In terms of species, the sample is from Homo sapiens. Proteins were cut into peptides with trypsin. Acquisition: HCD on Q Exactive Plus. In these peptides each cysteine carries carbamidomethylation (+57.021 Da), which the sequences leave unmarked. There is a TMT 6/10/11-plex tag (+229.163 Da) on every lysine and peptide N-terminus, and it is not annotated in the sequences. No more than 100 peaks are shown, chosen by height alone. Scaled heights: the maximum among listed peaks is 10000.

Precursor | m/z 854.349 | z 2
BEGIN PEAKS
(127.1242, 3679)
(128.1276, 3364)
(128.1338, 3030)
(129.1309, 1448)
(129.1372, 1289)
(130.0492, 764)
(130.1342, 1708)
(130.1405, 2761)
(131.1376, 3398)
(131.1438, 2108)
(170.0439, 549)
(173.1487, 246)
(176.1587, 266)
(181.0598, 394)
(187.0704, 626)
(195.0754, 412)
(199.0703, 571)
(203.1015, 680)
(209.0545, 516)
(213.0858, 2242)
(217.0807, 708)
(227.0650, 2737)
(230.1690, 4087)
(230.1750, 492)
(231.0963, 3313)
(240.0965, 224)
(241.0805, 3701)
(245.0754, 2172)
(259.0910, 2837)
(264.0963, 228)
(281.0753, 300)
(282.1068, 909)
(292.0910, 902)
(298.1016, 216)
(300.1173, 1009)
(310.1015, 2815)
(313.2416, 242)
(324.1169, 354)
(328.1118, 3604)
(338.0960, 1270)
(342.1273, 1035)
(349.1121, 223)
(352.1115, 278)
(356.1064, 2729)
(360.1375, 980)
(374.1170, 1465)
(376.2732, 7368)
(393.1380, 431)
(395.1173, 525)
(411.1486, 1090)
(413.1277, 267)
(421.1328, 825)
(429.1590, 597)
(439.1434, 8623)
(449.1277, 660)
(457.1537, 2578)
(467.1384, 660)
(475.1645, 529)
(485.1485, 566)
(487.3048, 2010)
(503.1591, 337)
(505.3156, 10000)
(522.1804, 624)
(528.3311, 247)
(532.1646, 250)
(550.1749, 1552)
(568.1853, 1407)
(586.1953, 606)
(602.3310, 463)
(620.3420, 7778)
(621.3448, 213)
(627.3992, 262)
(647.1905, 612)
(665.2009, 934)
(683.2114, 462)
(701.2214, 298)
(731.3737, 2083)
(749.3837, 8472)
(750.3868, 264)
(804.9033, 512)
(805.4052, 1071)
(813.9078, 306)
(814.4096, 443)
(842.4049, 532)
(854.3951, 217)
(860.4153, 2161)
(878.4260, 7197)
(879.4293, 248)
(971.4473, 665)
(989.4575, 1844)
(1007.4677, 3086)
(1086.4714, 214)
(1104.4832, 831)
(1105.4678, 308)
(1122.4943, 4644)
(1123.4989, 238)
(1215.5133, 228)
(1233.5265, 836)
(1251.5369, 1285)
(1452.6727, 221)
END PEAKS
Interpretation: HS[Phospho]S[Phospho]EEEDEK
Probability: 0.85
Runners-up: another sequence or form (0.15)
Mods: phosphorylation on S2 and phosphorylation on S3 | Formula: C58[13C]8H106N14[15N]2O32P2 | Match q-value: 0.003 | Protein match: DNA excision repair protein ERCC-5 (ERCC5, P28715) | Residues: 155-163 | Observed mass: 1706.683 Da | Residues the ladder does not order: H1-S3
Annotation:
y1: 376.2732
y2: 505.3156
y3: 620.3420
y4: 749.3837
y5: 878.4260
y6: 1007.4677
b3: 701.2214
y2-H2O: 487.3048
y3-H2O: 602.3310
y4-H2O: 731.3737
y5-H2O: 860.4153
y6-H2O: 989.4575
b3-H2O: 683.2114
int. EED-H2O: 356.1064
int. EED: 374.1170
int. EEED: 503.1591
whole tag: 230.1690
tag reporter: 127.1242
tag reporter: 128.1276
tag reporter: 128.1338
tag reporter: 129.1309
tag reporter: 129.1372
tag reporter: 130.1342
tag reporter: 130.1405
tag reporter: 131.1376
tag reporter: 131.1438
y3 M+1: 621.3448
y4 M+1: 750.3868
y5 M+1: 879.4293